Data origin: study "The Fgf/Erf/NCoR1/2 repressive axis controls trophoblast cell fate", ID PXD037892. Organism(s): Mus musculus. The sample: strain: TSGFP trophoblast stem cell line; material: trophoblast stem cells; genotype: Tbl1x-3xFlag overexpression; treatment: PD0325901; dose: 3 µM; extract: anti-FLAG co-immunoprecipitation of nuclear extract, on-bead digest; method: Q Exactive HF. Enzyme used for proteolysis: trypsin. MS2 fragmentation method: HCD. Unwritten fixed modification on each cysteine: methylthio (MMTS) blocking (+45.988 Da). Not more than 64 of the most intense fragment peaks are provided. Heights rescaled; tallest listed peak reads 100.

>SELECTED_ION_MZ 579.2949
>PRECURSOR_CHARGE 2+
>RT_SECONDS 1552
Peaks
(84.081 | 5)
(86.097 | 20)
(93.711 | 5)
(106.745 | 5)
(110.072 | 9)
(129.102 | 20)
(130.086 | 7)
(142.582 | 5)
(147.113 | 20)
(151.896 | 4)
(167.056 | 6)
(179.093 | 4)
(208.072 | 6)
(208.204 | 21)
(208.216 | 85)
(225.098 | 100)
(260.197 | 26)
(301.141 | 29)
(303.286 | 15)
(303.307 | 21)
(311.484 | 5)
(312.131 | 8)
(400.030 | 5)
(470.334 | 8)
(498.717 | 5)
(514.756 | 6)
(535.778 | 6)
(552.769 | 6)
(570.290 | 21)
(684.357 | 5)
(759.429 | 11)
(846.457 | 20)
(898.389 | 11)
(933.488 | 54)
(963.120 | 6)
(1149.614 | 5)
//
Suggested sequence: SHSSN(+0.98)SSPIIK
Confidence: 95%
PTMs: deamidation on N5
Theoretical neutral mass: 1156.5724 Da
Backbone bonds with an ion: 7 of 10
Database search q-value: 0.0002
Precursor neutral mass: 1156.575 Da
Order taken from the database: N5-S7, P8-I9
Annotation:
84.081,immonium K-NH3
86.097,immonium L/I
110.072,immonium H
129.102,y1-H2O
130.086,y1-NH3
147.113,y1
225.098,b2
260.197,y2
312.131,b3
470.334,y4
535.778,y10++
570.290,p-H2O++
759.429,y7
846.457,y8
898.389,b9
933.488,y9